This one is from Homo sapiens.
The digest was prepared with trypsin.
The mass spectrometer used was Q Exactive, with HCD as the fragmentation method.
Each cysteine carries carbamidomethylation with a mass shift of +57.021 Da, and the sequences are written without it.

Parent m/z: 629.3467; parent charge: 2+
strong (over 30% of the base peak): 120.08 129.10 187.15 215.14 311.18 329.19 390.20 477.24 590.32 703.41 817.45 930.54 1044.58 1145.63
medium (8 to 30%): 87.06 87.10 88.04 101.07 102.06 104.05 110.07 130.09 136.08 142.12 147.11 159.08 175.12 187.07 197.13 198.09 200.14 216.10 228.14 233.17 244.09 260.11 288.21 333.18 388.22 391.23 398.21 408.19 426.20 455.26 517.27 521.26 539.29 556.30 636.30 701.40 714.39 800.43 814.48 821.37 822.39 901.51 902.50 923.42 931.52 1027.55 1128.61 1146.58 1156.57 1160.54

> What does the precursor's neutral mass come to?
Taking the proton mass 1.00728 off the m/z and then multiplying by 2 gives 1256.679 Da.

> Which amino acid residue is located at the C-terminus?
That is lysine (K).

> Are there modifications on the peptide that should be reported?
No reportable modification.

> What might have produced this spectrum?
EGGLSLAIEGPSK
ID confidence: high, 99%

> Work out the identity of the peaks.
102.06  a1
129.10  y1-H2O
130.09  y1-NH3
147.11  y1
159.08  a2
187.07  b2
216.10  a3
244.09  b3
388.22  y4
426.20  b5-H2O
517.27  y5
539.29  b6-H2O
701.40  y7
814.48  y8
901.51  y9

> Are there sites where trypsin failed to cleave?
Count: 0.

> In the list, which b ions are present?
b2 and b3.